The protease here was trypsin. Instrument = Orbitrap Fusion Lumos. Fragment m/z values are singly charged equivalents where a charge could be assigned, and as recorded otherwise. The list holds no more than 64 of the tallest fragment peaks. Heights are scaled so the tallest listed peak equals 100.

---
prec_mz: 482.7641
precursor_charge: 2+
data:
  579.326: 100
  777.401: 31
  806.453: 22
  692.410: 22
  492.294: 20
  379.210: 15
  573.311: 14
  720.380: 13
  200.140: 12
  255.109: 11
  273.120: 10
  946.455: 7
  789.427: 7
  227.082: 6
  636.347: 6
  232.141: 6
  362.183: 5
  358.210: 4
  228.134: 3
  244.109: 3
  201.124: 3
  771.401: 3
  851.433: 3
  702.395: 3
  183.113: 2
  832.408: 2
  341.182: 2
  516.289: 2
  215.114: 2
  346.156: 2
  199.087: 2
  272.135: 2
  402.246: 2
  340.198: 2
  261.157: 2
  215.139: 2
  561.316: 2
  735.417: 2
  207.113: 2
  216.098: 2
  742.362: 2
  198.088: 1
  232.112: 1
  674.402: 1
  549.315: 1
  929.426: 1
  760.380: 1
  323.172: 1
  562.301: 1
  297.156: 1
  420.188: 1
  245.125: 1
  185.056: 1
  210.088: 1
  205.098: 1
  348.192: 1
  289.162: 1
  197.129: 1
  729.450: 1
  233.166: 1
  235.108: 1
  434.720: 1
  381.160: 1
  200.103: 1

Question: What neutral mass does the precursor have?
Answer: Result 963.514 Da; calc: (m/z − 1.00728) × 2.

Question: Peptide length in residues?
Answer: Its length is 9 residues.

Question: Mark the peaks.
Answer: {"IS-H2O internal": 183.11, "TN-H2O internal": 198.09, "NI-CO internal": 200.14, "IS internal": 201.12, "FG internal": 205.10, "y2-NH3+": 215.11, "TN internal": 216.10, "NI internal": 228.13, "y2+": 232.14, "LF-CO internal": 233.17, "a3+": 245.13, "b3-H2O+": 255.11, "LF internal": 261.16, "b3+": 273.12, "SLF internal": 348.19, "y3-NH3+": 362.18, "y3+": 379.21, "y4+": 492.29, "y5-H2O+": 561.32, "y5-NH3+": 562.30, "y5+": 579.33, "y6-H2O+": 674.40, "y6+": 692.41, "y7-NH3+": 789.43, "y7+": 806.45}

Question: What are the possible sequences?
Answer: GTNISLFGR
Chance of being right: 0.99

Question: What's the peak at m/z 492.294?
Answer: The annotation at m/z 492.294 is y4+, which stands for the last 4 residues (LFGR), charge 1+.

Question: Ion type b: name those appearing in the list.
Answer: b3.

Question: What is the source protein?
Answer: Acetyl-CoA carboxylase (ACC1, Q00955), residues 309 to 317.